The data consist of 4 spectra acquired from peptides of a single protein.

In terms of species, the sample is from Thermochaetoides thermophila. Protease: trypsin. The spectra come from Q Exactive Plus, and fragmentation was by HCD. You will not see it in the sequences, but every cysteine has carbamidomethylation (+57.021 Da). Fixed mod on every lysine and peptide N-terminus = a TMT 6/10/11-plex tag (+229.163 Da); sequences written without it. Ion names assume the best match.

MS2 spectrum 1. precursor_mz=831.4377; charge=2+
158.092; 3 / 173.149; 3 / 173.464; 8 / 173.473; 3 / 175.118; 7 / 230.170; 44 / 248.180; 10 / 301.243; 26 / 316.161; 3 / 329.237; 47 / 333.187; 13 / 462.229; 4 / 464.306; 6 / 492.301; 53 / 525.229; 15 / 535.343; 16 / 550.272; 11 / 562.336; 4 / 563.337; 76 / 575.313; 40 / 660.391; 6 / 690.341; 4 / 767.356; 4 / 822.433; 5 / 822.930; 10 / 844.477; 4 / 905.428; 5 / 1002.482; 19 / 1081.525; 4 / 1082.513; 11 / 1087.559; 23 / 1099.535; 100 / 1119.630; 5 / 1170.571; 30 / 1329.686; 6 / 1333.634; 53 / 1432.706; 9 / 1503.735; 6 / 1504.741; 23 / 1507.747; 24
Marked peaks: y10 (1099.535); b3 (563.337); y12 (1333.634); b2 (492.301); b1 (329.237); whole tag (230.170); y5 (575.313); y11 (1170.571); a1 (301.243); b8 (1087.559); y9 (1002.482); a3 (535.343); internal PPSQD (525.229); y3 (333.187); y10-NH3 (1082.513); y10^2 (550.272); parent-NH3^2 (822.930); y1 (175.118); b10 (1329.686); a2 (464.306); b4 (660.391); parent-H2O^2 (822.433); y8 (905.428); y6 (690.341); y10-H2O (1081.525); y4 (462.229); b6 (844.477); y3-NH3 (316.161); y1-NH3 (158.092)
Proposed sequence: VYAPPSQDIETGR
ID confidence: secure

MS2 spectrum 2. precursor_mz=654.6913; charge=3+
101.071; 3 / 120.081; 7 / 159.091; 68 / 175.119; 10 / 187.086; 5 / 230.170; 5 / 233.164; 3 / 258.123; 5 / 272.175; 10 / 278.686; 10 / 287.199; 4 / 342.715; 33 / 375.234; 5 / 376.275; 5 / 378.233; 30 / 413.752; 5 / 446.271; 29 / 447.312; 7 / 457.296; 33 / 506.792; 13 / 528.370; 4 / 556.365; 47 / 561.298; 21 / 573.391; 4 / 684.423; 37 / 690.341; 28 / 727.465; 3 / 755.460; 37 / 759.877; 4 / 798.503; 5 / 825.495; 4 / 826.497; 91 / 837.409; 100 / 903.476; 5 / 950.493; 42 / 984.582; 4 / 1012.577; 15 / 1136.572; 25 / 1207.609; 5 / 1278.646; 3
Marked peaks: y7 (837.409); b7 (826.497); W immonium (159.091); b4 (556.365); y8 (950.493); b5 (684.423); b6 (755.460); b3 (457.296); y4 (446.271); y6 (690.341); y9 (1136.572); y5 (561.298); b8 (1012.577); y1 (175.119); F immonium (120.081); whole tag (230.170); y10 (1207.609); y3 (375.234); a7 (798.503); internal AW (258.123); a8 (984.582); a4 (528.370); Q immonium (101.071); y11 (1278.646); a6 (727.465)
Proposed sequence: VGAVQAAWIFEDASLR
ID confidence: secure

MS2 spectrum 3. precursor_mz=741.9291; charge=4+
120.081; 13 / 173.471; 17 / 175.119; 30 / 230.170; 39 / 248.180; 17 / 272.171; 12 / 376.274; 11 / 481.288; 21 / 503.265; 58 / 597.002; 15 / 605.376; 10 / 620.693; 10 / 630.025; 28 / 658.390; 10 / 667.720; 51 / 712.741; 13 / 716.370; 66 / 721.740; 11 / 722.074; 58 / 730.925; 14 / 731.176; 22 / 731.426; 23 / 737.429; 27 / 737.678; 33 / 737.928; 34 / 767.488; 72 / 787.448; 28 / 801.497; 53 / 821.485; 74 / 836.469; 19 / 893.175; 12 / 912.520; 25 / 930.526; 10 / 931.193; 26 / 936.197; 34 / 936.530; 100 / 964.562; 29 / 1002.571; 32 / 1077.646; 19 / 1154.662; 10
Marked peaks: y17^3 (821.485); y11^2 (767.488); b9^2 (716.370); b3 (503.265); b13^3 (722.074); y7 (801.497); b12^3 (667.720); whole tag (230.170); parent-NH3^4 13C (737.928); parent-NH3^4 (737.678); y15^2 (1002.571); y1 (175.119); y8 (964.562); b11^3 (630.025); b15^3 (787.448); parent-H2O^4 (737.429); b5^2 (481.288); y9 (1077.646); b16^3 (836.469); b10^3 (597.002); F immonium (120.081); b18^3 (893.175); y5 (605.376)
Proposed sequence: TGDTKPEEDKVIYPVFLGLR
ID confidence: secure

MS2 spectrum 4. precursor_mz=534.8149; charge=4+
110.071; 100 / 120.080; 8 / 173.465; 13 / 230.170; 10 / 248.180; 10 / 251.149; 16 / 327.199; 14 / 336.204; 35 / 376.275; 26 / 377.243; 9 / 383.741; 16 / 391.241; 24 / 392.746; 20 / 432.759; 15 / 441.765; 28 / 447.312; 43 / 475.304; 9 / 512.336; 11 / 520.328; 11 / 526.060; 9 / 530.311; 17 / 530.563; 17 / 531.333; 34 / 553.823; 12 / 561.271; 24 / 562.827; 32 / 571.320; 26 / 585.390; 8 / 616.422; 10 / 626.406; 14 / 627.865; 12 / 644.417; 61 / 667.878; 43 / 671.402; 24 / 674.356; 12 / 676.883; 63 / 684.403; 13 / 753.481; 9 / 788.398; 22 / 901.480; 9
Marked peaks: H immonium (110.071); b10^2 (676.883); b4 (644.417); b10-H2O^2 (667.878); y2 (447.312); y4^2 (336.204); b3 (531.333); b8^2 (562.827); b6^2 (441.765); y1 (376.275); y8^2 (571.320); y4 (671.402); b5^2 (391.241); y5^2 (392.746); parent-H2O^4 (530.311); parent-NH3^4 (530.563); y5-H2O^2 (383.741); internal LH (251.149); b6-H2O^2 (432.759); b4-H2O (626.406); y4-H2O^2 (327.199); y9^2 (627.865); b8-H2O^2 (553.823); whole tag (230.170); a4 (616.422)
Proposed sequence: TISLHTLEIDIHSAK
ID confidence: secure

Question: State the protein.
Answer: Aminopeptidase (CTHT_0067310, G0SGR7, Chaetomium thermophilum).

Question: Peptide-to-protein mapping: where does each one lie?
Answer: TISLHTLEIDIHSAK (60-74), VYAPPSQDIETGR (239-251), TGDTKPEEDKVIYPVFLGLR (499-518), VGAVQAAWIFEDASLR (625-640).

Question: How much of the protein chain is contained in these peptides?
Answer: A total of 64 of 885 residues (7%).